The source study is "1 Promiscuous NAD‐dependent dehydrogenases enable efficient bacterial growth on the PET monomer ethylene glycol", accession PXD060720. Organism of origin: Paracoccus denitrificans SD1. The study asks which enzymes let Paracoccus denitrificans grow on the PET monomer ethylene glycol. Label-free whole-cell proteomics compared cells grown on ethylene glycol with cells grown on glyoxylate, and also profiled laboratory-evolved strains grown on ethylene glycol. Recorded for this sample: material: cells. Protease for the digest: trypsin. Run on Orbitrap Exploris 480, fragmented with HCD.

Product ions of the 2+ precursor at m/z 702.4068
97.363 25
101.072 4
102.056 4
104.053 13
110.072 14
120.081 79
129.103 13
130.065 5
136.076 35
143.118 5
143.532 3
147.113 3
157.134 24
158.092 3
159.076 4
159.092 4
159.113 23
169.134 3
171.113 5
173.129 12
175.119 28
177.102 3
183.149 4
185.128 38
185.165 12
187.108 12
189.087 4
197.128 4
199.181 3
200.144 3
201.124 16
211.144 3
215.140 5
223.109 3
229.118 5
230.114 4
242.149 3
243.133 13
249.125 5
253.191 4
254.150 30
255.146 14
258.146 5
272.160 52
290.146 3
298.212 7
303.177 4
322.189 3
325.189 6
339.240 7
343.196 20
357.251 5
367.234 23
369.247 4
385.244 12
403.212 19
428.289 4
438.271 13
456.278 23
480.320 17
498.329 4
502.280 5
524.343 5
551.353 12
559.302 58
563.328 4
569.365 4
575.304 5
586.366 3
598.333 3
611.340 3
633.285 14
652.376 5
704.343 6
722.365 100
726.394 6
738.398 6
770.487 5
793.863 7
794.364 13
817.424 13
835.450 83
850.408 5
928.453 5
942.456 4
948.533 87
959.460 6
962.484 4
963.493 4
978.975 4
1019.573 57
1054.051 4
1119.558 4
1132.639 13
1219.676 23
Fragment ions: 175.119 = y1 +R, 403.212 = y3 +MP, 502.280 = y4 +V, 559.302 = y5 +G, 722.365 = y6 +Y, 835.450 = y7 +L, 948.533 = y8 +L, 1019.573 = y9 +A, 1219.676 = y11 +SL, 185.128 = b2 +LA, 272.160 = b3 +S, 385.244 = b4 +L, 456.278 = b5 +A, 569.365 = b6 +L, 1132.639 = b11, 158.092 = y1-NH3, 255.146 = y2-NH3, 254.150 = b3-H2O, 367.234 = b4-H2O, 438.271 = b5-H2O, 551.353 = b6-H2O, 157.134 = a2, 357.251 = a4, 428.289 = a5, 159.076 = int AS, 173.129 = int SL-CO, 201.124 = int SL, 298.212 = int LAL, 343.196 = int ASLA, 104.053 = immonium M, 136.076 = immonium Y
Sequence: LASLALLYGVMPR, probability 99%
Elemental formula: C65H110N16O16S | Calculated mass: 1402.8006 Da | Intensity explained: 64% | Bond coverage: 11 of 12 | Protein match: Putative restriction endonuclease (Pden_1523, A1B279) | Location: 85-97 | Precursor neutral mass: 1402.799 Da | Residues the ladder does not order: L1-A2